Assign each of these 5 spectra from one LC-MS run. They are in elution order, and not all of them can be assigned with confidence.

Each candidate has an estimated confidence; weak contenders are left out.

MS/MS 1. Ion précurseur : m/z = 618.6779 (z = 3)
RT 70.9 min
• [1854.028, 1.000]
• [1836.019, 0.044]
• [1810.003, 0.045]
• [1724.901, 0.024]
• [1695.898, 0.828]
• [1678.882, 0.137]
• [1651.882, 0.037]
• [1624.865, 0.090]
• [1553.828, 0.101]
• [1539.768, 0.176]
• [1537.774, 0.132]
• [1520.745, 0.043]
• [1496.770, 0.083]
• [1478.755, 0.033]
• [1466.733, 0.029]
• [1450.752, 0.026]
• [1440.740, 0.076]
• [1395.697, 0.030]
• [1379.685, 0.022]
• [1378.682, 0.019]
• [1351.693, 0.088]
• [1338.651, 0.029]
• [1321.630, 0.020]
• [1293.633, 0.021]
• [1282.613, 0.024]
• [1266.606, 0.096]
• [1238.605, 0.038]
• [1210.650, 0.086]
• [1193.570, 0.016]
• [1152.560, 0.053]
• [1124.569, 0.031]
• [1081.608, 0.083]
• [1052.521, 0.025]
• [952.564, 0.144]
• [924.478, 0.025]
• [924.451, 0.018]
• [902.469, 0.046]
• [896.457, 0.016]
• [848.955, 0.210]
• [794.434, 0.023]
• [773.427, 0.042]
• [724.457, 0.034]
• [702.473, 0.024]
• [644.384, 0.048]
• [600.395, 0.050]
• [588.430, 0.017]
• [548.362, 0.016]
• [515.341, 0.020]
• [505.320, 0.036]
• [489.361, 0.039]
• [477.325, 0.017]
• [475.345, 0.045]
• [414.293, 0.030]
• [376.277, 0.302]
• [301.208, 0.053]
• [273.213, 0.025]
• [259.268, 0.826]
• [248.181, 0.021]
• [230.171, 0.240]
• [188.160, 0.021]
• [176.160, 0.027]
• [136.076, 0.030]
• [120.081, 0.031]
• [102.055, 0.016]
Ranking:
#1 (+229.16)-ALTEEEVENIVK(+229.16) with a sodium ion in place of a proton (+21.982 Da); the site is not settled: probable
Interpreted peaks:
• [1854.028, 1.000] (prec+)
• [1836.019, 0.044] (unassigned)
• [1810.003, 0.045] (unassigned)
• [1724.901, 0.024] (unassigned)
• [1695.898, 0.828] (unassigned)
• [1678.882, 0.137] (unassigned)
• [1651.882, 0.037] (unassigned)
• [1624.865, 0.090] (unassigned)
• [1553.828, 0.101] (y11+)
• [1539.768, 0.176] (unassigned)
• [1537.774, 0.132] (unassigned)
• [1520.745, 0.043] (unassigned)
• [1496.770, 0.083] (unassigned)
• [1478.755, 0.033] (b11+)
• [1466.733, 0.029] (unassigned)
• [1450.752, 0.026] (unassigned)
• [1440.740, 0.076] (y10+)
• [1395.697, 0.030] (unassigned)
• [1379.685, 0.022] (b10+)
• [1378.682, 0.019] (unassigned)
• [1351.693, 0.088] (a10+)
• [1338.651, 0.029] (unassigned)
• [1321.630, 0.020] (unassigned)
• [1293.633, 0.021] (unassigned)
• [1282.613, 0.024] (unassigned)
• [1266.606, 0.096] (b9+)
• [1238.605, 0.038] (a9+)
• [1210.650, 0.086] (y8+)
• [1193.570, 0.016] (unassigned)
• [1152.560, 0.053] (b8+)
• [1124.569, 0.031] (a8+)
• [1081.608, 0.083] (y7+)
• [1052.521, 0.025] (unassigned)
• [952.564, 0.144] (y6+)
• [924.478, 0.025] (unassigned)
• [924.451, 0.018] (unassigned)
• [902.469, 0.046] (b6+)
• [896.457, 0.016] (unassigned)
• [848.955, 0.210] (unassigned)
• [794.434, 0.023] (unassigned)
• [773.427, 0.042] (b5+)
• [724.457, 0.034] (unassigned)
• [702.473, 0.024] (y4+)
• [644.384, 0.048] (b4+)
• [600.395, 0.050] (unassigned)
• [588.430, 0.017] (y3+)
• [548.362, 0.016] (unassigned)
• [515.341, 0.020] (b3+)
• [505.320, 0.036] (unassigned)
• [489.361, 0.039] (unassigned)
• [477.325, 0.017] (unassigned)
• [475.345, 0.045] (y2+)
• [414.293, 0.030] (b2+)
• [376.277, 0.302] (y1+)
• [301.208, 0.053] (b1+)
• [273.213, 0.025] (a1+)
• [259.268, 0.826] (unassigned)
• [248.181, 0.021] (unassigned)
• [230.171, 0.240] (intact tag)
• [188.160, 0.021] (unassigned)
• [176.160, 0.027] (unassigned)
• [136.076, 0.030] (unassigned)
• [120.081, 0.031] (unassigned)
• [102.055, 0.016] (immonium E)

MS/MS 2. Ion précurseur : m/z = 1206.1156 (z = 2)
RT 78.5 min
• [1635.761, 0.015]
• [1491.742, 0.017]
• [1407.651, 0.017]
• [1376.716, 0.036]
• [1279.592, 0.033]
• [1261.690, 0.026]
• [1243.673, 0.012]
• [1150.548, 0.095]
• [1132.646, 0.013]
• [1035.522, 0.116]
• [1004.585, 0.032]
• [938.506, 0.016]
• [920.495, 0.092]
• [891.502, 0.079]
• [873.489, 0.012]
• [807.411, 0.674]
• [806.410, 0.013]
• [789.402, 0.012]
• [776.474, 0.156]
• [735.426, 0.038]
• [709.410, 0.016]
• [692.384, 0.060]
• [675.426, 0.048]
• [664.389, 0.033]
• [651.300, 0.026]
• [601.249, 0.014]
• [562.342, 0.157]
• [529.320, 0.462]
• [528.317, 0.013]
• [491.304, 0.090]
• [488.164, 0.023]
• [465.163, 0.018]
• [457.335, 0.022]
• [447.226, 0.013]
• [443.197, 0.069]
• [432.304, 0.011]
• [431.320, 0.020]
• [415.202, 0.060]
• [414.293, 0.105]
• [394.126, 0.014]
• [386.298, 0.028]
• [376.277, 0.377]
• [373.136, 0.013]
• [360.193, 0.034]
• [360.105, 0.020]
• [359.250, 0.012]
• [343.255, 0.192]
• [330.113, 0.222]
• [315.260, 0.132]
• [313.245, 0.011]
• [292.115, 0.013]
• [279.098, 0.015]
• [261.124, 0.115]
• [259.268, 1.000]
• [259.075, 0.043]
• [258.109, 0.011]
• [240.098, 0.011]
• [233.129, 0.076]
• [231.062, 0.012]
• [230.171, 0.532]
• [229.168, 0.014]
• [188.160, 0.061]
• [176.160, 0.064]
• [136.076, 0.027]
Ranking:
#1 (+229.16)-LADYDIN(+0.98)DEQLDTIADK(+229.16): confident
Interpreted peaks:
• [1635.761, 0.015] (b12+)
• [1491.742, 0.017] (y11+)
• [1407.651, 0.017] (b10+)
• [1376.716, 0.036] (y10+)
• [1279.592, 0.033] (b9+)
• [1261.690, 0.026] (y9+)
• [1243.673, 0.012] (y9-H2O+)
• [1150.548, 0.095] (b8+)
• [1132.646, 0.013] (y8+)
• [1035.522, 0.116] (b7+)
• [1004.585, 0.032] (y7+)
• [938.506, 0.016] (unassigned)
• [920.495, 0.092] (b6+)
• [891.502, 0.079] (y6+)
• [873.489, 0.012] (y6-H2O+)
• [807.411, 0.674] (b5+)
• [806.410, 0.013] (unassigned)
• [789.402, 0.012] (b5-H2O+)
• [776.474, 0.156] (y5+)
• [735.426, 0.038] (unassigned)
• [709.410, 0.016] (unassigned)
• [692.384, 0.060] (b4+)
• [675.426, 0.048] (y4+)
• [664.389, 0.033] (a4+)
• [651.300, 0.026] (unassigned)
• [601.249, 0.014] (unassigned)
• [562.342, 0.157] (y3+)
• [529.320, 0.462] (b3+)
• [528.317, 0.013] (unassigned)
• [491.304, 0.090] (y2+)
• [488.164, 0.023] (internal N(+0.98)DEQ)
• [465.163, 0.018] (internal ADYD)
• [457.335, 0.022] (unassigned)
• [447.226, 0.013] (unassigned)
• [443.197, 0.069] (unassigned)
• [432.304, 0.011] (unassigned)
• [431.320, 0.020] (unassigned)
• [415.202, 0.060] (unassigned)
• [414.293, 0.105] (b2+)
• [394.126, 0.014] (internal DYD)
• [386.298, 0.028] (a2+)
• [376.277, 0.377] (y1+)
• [373.136, 0.013] (internal DEQ)
• [360.193, 0.034] (unassigned)
• [360.105, 0.020] (internal N(+0.98)DE)
• [359.250, 0.012] (y1-NH3+)
• [343.255, 0.192] (b1+)
• [330.113, 0.222] (unassigned)
• [315.260, 0.132] (a1+)
• [313.245, 0.011] (unassigned)
• [292.115, 0.013] (unassigned)
• [279.098, 0.015] (internal DY)
• [261.124, 0.115] (unassigned)
• [259.268, 1.000] (unassigned)
• [259.075, 0.043] (unassigned)
• [258.109, 0.011] (internal EQ)
• [240.098, 0.011] (internal EQ-H2O)
• [233.129, 0.076] (unassigned)
• [231.062, 0.012] (internal N(+0.98)D)
• [230.171, 0.532] (intact tag)
• [229.168, 0.014] (unassigned)
• [188.160, 0.061] (unassigned)
• [176.160, 0.064] (unassigned)
• [136.076, 0.027] (immonium Y)

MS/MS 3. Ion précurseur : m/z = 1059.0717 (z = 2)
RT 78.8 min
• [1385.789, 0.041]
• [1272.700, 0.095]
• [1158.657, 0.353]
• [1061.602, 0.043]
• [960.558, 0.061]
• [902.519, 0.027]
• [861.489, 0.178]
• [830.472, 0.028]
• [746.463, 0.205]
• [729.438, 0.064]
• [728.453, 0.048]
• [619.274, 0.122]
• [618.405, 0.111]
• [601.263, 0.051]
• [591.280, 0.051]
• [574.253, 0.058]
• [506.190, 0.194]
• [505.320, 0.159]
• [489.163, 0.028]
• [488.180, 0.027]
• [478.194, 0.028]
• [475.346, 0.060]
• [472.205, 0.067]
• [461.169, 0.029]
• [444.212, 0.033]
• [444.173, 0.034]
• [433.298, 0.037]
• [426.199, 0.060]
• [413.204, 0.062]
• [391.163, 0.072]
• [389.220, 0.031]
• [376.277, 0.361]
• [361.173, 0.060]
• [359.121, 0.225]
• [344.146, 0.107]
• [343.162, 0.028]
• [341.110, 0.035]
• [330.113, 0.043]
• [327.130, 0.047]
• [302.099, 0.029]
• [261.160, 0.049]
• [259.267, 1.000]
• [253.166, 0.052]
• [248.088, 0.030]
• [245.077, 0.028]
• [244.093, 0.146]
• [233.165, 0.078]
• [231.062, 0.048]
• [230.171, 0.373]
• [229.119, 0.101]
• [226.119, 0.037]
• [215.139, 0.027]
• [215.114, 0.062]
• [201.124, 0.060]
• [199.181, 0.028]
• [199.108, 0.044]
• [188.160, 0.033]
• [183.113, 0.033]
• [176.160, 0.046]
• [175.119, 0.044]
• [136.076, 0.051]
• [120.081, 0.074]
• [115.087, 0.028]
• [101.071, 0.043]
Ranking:
#1 IDDQFIINPTVDQLEK(+229.16): confident
Interpreted peaks:
• [1385.789, 0.041] (y10+)
• [1272.700, 0.095] (y9+)
• [1158.657, 0.353] (y8+)
• [1061.602, 0.043] (y7+)
• [960.558, 0.061] (y6+)
• [902.519, 0.027] (unassigned)
• [861.489, 0.178] (y5+)
• [830.472, 0.028] (unassigned)
• [746.463, 0.205] (y4+)
• [729.438, 0.064] (y4-NH3+)
• [728.453, 0.048] (y4-H2O+)
• [619.274, 0.122] (b5+)
• [618.405, 0.111] (y3+)
• [601.263, 0.051] (b5-H2O+)
• [591.280, 0.051] (a5+)
• [574.253, 0.058] (unassigned)
• [506.190, 0.194] (internal DDQF)
• [505.320, 0.159] (y2+)
• [489.163, 0.028] (unassigned)
• [488.180, 0.027] (unassigned)
• [478.194, 0.028] (unassigned)
• [475.346, 0.060] (unassigned)
• [472.205, 0.067] (b4+)
• [461.169, 0.029] (unassigned)
• [444.212, 0.033] (a4+)
• [444.173, 0.034] (unassigned)
• [433.298, 0.037] (unassigned)
• [426.199, 0.060] (unassigned)
• [413.204, 0.062] (internal PTVD)
• [391.163, 0.072] (internal DQF)
• [389.220, 0.031] (internal QFI)
• [376.277, 0.361] (y1+)
• [361.173, 0.060] (unassigned)
• [359.121, 0.225] (internal DDQ)
• [344.146, 0.107] (b3+)
• [343.162, 0.028] (internal VDQ)
• [341.110, 0.035] (unassigned)
• [330.113, 0.043] (unassigned)
• [327.130, 0.047] (unassigned)
• [302.099, 0.029] (unassigned)
• [261.160, 0.049] (unassigned)
• [259.267, 1.000] (unassigned)
• [253.166, 0.052] (unassigned)
• [248.088, 0.030] (unassigned)
• [245.077, 0.028] (unassigned)
• [244.093, 0.146] (unassigned)
• [233.165, 0.078] (unassigned)
• [231.062, 0.048] (unassigned)
• [230.171, 0.373] (intact tag)
• [229.119, 0.101] (b2+)
• [226.119, 0.037] (unassigned)
• [215.139, 0.027] (unassigned)
• [215.114, 0.062] (unassigned)
• [201.124, 0.060] (a2+)
• [199.181, 0.028] (unassigned)
• [199.108, 0.044] (unassigned)
• [188.160, 0.033] (unassigned)
• [183.113, 0.033] (unassigned)
• [176.160, 0.046] (unassigned)
• [175.119, 0.044] (unassigned)
• [136.076, 0.051] (unassigned)
• [120.081, 0.074] (immonium F)
• [115.087, 0.028] (unassigned)
• [101.071, 0.043] (immonium Q)

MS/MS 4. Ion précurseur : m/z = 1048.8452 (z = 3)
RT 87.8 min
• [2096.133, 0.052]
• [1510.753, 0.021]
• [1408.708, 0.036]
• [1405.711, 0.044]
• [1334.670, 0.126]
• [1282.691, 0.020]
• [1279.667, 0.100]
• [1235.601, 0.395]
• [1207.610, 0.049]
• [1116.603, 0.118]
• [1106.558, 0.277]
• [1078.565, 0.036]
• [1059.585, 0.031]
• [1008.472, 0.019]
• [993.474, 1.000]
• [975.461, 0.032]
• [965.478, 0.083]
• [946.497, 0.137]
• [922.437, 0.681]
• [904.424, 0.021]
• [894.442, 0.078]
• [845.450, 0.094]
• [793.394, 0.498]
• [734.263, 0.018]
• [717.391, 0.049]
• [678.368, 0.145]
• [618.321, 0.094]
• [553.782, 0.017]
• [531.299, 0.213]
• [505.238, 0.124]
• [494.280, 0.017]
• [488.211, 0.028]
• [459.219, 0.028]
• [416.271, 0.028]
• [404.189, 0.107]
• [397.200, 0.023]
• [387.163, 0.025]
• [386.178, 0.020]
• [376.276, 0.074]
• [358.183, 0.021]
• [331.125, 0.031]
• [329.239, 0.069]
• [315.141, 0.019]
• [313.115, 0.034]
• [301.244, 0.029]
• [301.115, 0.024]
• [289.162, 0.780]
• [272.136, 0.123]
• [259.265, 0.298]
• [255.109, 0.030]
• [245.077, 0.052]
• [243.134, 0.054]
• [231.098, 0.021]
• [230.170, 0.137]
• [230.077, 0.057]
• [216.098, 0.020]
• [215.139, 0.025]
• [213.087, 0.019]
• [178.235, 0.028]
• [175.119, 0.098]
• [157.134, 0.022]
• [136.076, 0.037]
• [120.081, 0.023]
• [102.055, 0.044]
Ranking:
#1 (+229.16)-TM(+15.99)VTESDGRTWITREPAIC(+57.02)YFHAR isolated at M+2: possible
Interpreted peaks:
• [2096.133, 0.052] (unassigned)
• [1510.753, 0.021] (unassigned)
• [1408.708, 0.036] (unassigned)
• [1405.711, 0.044] (unassigned)
• [1334.670, 0.126] (unassigned)
• [1282.691, 0.020] (unassigned)
• [1279.667, 0.100] (unassigned)
• [1235.601, 0.395] (unassigned)
• [1207.610, 0.049] (unassigned)
• [1116.603, 0.118] (unassigned)
• [1106.558, 0.277] (unassigned)
• [1078.565, 0.036] (unassigned)
• [1059.585, 0.031] (unassigned)
• [1008.472, 0.019] (unassigned)
• [993.474, 1.000] (unassigned)
• [975.461, 0.032] (unassigned)
• [965.478, 0.083] (unassigned)
• [946.497, 0.137] (unassigned)
• [922.437, 0.681] (unassigned)
• [904.424, 0.021] (unassigned)
• [894.442, 0.078] (b6+)
• [845.450, 0.094] (unassigned)
• [793.394, 0.498] (unassigned)
• [734.263, 0.018] (unassigned)
• [717.391, 0.049] (unassigned)
• [678.368, 0.145] (b4+)
• [618.321, 0.094] (unassigned)
• [553.782, 0.017] (unassigned)
• [531.299, 0.213] (unassigned)
• [505.238, 0.124] (unassigned)
• [494.280, 0.017] (unassigned)
• [488.211, 0.028] (unassigned)
• [459.219, 0.028] (unassigned)
• [416.271, 0.028] (unassigned)
• [404.189, 0.107] (unassigned)
• [397.200, 0.023] (unassigned)
• [387.163, 0.025] (unassigned)
• [386.178, 0.020] (unassigned)
• [376.276, 0.074] (unassigned)
• [358.183, 0.021] (unassigned)
• [331.125, 0.031] (unassigned)
• [329.239, 0.069] (unassigned)
• [315.141, 0.019] (unassigned)
• [313.115, 0.034] (unassigned)
• [301.244, 0.029] (unassigned)
• [301.115, 0.024] (unassigned)
• [289.162, 0.780] (unassigned)
• [272.136, 0.123] (unassigned)
• [259.265, 0.298] (unassigned)
• [255.109, 0.030] (unassigned)
• [245.077, 0.052] (unassigned)
• [243.134, 0.054] (unassigned)
• [231.098, 0.021] (unassigned)
• [230.170, 0.137] (intact tag)
• [230.077, 0.057] (unassigned)
• [216.098, 0.020] (unassigned)
• [215.139, 0.025] (unassigned)
• [213.087, 0.019] (unassigned)
• [178.235, 0.028] (unassigned)
• [175.119, 0.098] (y1+)
• [157.134, 0.022] (unassigned)
• [136.076, 0.037] (immonium Y)
• [120.081, 0.023] (immonium F)
• [102.055, 0.044] (immonium E)

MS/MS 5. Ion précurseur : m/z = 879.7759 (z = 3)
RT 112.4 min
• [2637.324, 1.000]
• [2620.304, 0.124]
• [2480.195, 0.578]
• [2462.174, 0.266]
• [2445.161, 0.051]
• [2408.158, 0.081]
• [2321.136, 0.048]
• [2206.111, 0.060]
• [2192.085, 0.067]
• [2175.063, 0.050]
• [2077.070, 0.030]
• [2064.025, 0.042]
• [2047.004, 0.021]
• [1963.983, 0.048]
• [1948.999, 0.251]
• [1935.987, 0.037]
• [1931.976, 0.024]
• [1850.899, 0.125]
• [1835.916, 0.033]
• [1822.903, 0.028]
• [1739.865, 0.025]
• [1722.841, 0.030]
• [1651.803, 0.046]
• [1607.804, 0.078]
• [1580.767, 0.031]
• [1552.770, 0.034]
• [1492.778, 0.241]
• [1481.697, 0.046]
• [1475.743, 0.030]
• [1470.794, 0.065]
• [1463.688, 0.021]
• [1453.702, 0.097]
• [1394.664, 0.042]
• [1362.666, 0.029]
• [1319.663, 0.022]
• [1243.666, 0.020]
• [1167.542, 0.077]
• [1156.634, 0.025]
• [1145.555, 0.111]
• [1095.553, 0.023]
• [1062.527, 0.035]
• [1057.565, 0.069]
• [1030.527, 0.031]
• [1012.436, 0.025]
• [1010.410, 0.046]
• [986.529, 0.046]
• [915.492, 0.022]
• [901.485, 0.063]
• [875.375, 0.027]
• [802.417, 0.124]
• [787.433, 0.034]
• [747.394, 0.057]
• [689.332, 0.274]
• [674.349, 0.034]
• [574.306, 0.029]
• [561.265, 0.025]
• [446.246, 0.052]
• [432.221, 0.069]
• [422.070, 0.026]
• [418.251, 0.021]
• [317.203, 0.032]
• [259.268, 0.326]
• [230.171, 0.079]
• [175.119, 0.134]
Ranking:
#1 (+229.16)-SEQDIVEDLNSVAAQLIEQER plus a sodium ion in place of a proton (+21.982 Da), site not determined: probable
Interpreted peaks:
• [2637.324, 1.000] (prec+)
• [2620.304, 0.124] (unassigned)
• [2480.195, 0.578] (unassigned)
• [2462.174, 0.266] (unassigned)
• [2445.161, 0.051] (unassigned)
• [2408.158, 0.081] (unassigned)
• [2321.136, 0.048] (y20+)
• [2206.111, 0.060] (b18+)
• [2192.085, 0.067] (y19+)
• [2175.063, 0.050] (y19-NH3+)
• [2077.070, 0.030] (b17+)
• [2064.025, 0.042] (y18+)
• [2047.004, 0.021] (y18-NH3+)
• [1963.983, 0.048] (b16+)
• [1948.999, 0.251] (y17+)
• [1935.987, 0.037] (a16+)
• [1931.976, 0.024] (y17-NH3+)
• [1850.899, 0.125] (b15+)
• [1835.916, 0.033] (y16+)
• [1822.903, 0.028] (a15+)
• [1739.865, 0.025] (unassigned)
• [1722.841, 0.030] (b14+)
• [1651.803, 0.046] (b13+)
• [1607.804, 0.078] (y14+)
• [1580.767, 0.031] (b12+)
• [1552.770, 0.034] (a12+)
• [1492.778, 0.241] (unassigned)
• [1481.697, 0.046] (b11+)
• [1475.743, 0.030] (unassigned)
• [1470.794, 0.065] (y13+)
• [1463.688, 0.021] (b11-H2O+)
• [1453.702, 0.097] (a11+)
• [1394.664, 0.042] (b10+)
• [1362.666, 0.029] (unassigned)
• [1319.663, 0.022] (unassigned)
• [1243.666, 0.020] (y11+)
• [1167.542, 0.077] (b8+)
• [1156.634, 0.025] (y10+)
• [1145.555, 0.111] (unassigned)
• [1095.553, 0.023] (unassigned)
• [1062.527, 0.035] (unassigned)
• [1057.565, 0.069] (y9+)
• [1030.527, 0.031] (b7+)
• [1012.436, 0.025] (unassigned)
• [1010.410, 0.046] (unassigned)
• [986.529, 0.046] (y8+)
• [915.492, 0.022] (y7+)
• [901.485, 0.063] (b6+)
• [875.375, 0.027] (unassigned)
• [802.417, 0.124] (b5+)
• [787.433, 0.034] (y6+)
• [747.394, 0.057] (unassigned)
• [689.332, 0.274] (b4+)
• [674.349, 0.034] (y5+)
• [574.306, 0.029] (b3+)
• [561.265, 0.025] (y4+)
• [446.246, 0.052] (b2+)
• [432.221, 0.069] (y3+)
• [422.070, 0.026] (unassigned)
• [418.251, 0.021] (a2+)
• [317.203, 0.032] (b1+)
• [259.268, 0.326] (unassigned)
• [230.171, 0.079] (intact tag)
• [175.119, 0.134] (y1+)

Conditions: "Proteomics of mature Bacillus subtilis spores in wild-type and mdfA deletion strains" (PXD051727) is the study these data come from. The sample is from Bacillus subtilis PY79. Sample details: strain: PY79; material: mature spores; extract: high pH reversed-phase peptide fraction; fraction: 1. Digestion was done with trypsin. The spectra were recorded on Orbitrap Fusion.